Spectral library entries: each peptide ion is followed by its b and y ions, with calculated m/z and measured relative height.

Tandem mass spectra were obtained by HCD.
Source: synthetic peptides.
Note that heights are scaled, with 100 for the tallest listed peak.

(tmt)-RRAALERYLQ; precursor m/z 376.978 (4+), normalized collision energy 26
147.076		33 [y1],
228.820		2 [b4^3+],
309.529		4 [b6^3+],
361.563		100 [b7^3+],
415.917		59 [b8^3+],
453.612		76 [b9^3+],
463.790		6 [b6^2+],
541.841		7 [b7^2+],
579.325		2 [y4],
623.372		6 [b8^2+]

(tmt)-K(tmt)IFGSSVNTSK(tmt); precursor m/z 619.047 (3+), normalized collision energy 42
294.218		53 [b1^2+],
350.760		49 [b2^2+],
376.276		100 [y1],
424.294		29 [b3^2+],
452.805		26 [b4^2+],
463.308		55 [y2],
496.321		53 [b5^2+],
539.837		63 [b6^2+],
564.355		38 [y3],
587.428		50 [b1],
589.371		12 [b7^2+],
646.392		27 [b8^2+],
678.398		51 [y4],
696.916		6 [b9^2+],
700.512		19 [b2],
777.467		8 [y5],
847.581		7 [b3],
864.499		9 [y6],
904.602		6 [b4],
951.531		6 [y7],
991.634		7 [b5],
1008.552		13 [y8],
1078.666		10 [b6],
1155.621		7 [y9],
1268.705		4 [y10],
1291.777		4 [b8]

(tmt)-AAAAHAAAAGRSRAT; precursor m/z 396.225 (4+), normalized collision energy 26
301.207		1 [b1],
326.192		29 [b5^2+],
356.860		38 [y11^3+],
359.701		1 [y7^2+],
361.711		10 [b6^2+],
372.244		5 [b2],
380.539		4 [y12^3+],
395.220		7 [y8^2+],
397.230		5 [b7^2+],
427.897		2 [y14^3+],
430.738		42 [y9^2+],
432.748		4 [b8^2+],
434.236		2 [y4],
443.282		21 [b3],
466.257		100 [y10^2+],
514.319		54 [b4],
534.786		13 [y11^2+],
570.305		2 [y12^2+],
641.342		1 [y14^2+]

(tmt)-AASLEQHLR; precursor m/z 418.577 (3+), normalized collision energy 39
175.119		66 [y1],
213.135		10 [y3^2+],
288.203		26 [y2],
301.207		25 [b1],
341.685		2 [y5^2+],
372.244		51 [b2],
425.262		27 [y3],
459.276		100 [b3],
553.320		42 [y4],
572.361		21 [b4],
682.363		15 [y5],
701.403		10 [b5],
882.479		2 [y7]

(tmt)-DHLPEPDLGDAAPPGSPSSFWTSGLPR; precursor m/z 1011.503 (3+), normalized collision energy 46
175.119		6 [y1],
241.632		2 [b2^2+],
272.172		11 [y2],
298.174		7 [b3^2+],
345.197		55 [b1],
346.700		3 [b4^2+],
385.256		2 [y3],
411.221		9 [b5^2+],
442.277		4 [y4],
482.256		100 [b2],
517.261		10 [b7^2+],
529.309		6 [y5],
595.340		58 [b3],
630.357		7 [y6],
659.827		2 [b10^2+],
692.393		3 [b4],
816.436		7 [y7],
821.435		12 [b5],
963.505		3 [y8],
1033.515		2 [b7],
1050.537		3 [y9],
1137.569		3 [y10],
1234.621		5 [y11],
1378.675		2 [y13],
1475.728		3 [y14]

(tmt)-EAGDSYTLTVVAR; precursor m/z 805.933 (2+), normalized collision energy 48
175.119		100 [y1],
246.156		19 [y2],
345.224		15 [y3],
359.213		74 [b1],
430.250		22 [b2],
444.293		12 [y4],
487.271		15 [b3],
545.341		6 [y5],
602.298		98 [b4],
658.425		6 [y6],
689.330		79 [b5],
759.472		4 [y7],
852.394		45 [b6],
953.441		28 [b7],
1009.568		19 [y9],
1066.525		7 [b8],
1252.653		3 [y12]

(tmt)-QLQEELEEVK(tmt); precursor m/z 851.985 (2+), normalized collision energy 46
358.229		100 [b1],
376.276		31 [y1],
471.313		33 [b2],
475.344		17 [y2],
599.371		29 [b3],
604.387		9 [y3],
728.414		20 [b4],
733.429		5 [y4],
846.513		3 [y5],
857.457		25 [b5],
970.541		5 [b6],
1099.583		4 [b7]

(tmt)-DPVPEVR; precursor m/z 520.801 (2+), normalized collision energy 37
175.119		36 [y1],
274.187		93 [y2],
345.197		71 [b1],
442.250		10 [b2],
500.283		10 [y4],
541.318		48 [b3],
638.371		2 [b4],
696.404		100 [y6],
767.414		50 [b5],
866.482		6 [b6]

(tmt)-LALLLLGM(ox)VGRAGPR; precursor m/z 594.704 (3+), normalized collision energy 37
175.119		20 [y1],
272.172		3 [y2],
278.669		2 [y5^2+],
307.180		6 [y6^2+],
329.193		7 [y3],
343.254		24 [b1],
356.714		14 [y7^2+],
400.230		14 [y4],
414.291		20 [b2],
458.743		2 [y9^2+],
515.285		3 [y10^2+],
527.375		53 [b3],
556.331		2 [y5],
571.827		4 [y11^2+],
613.353		6 [y6],
628.369		2 [y12^2+],
640.460		100 [b4],
684.911		4 [y13^2+],
691.941		5 [b11^2+],
712.421		3 [y7],
720.429		14 [y14^2+],
727.460		1 [b12^2+],
753.544		86 [b5],
755.971		4 [b13^2+],
804.497		4 [b14^2+],
866.628		13 [b6],
916.478		3 [y9],
923.649		15 [b7],
1029.562		1 [y10],
1070.684		2 [b8]

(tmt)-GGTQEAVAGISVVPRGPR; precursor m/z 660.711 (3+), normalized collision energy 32
175.119		33 [y1],
291.677		22 [y5^2+],
329.193		11 [y3],
434.262		11 [y8^2+],
490.804		11 [y9^2+],
519.314		11 [y10^2+],
554.833		22 [y11^2+],
573.319		22 [b4],
582.347		44 [y5],
604.367		11 [y12^2+],
639.886		33 [y13^2+],
681.415		22 [y6],
702.362		56 [b5],
768.436		11 [y15^2+],
773.399		100 [b6],
780.484		11 [y7],
826.470		22 [b15^2+],
854.981		11 [b16^2+],
867.516		44 [y8],
872.468		44 [b7],
903.507		33 [b17^2+],
943.505		22 [b8],
1000.526		56 [b9],
1037.621		33 [y10],
1108.659		22 [y11]

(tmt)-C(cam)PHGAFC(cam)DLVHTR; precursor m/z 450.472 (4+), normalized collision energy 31
175.119		12 [y1],
207.116		18 [y3^2+],
256.651		6 [y4^2+],
276.167		13 [y2],
312.660		10 [b3^2+],
313.193		4 [y5^2+],
341.171		13 [b4^2+],
376.689		22 [b5^2+],
390.201		11 [b1],
413.226		61 [y3],
450.721		46 [y7^2+],
487.254		1 [b2],
512.294		28 [y4],
524.256		3 [y8^2+],
530.239		8 [b7^2+],
559.774		1 [y9^2+],
587.752		100 [b8^2+],
624.313		6 [b3],
625.378		5 [y5],
644.294		11 [b9^2+],
681.334		2 [b4],
740.405		5 [y6],
752.371		3 [b5],
899.440		1 [b6],
900.436		4 [y7]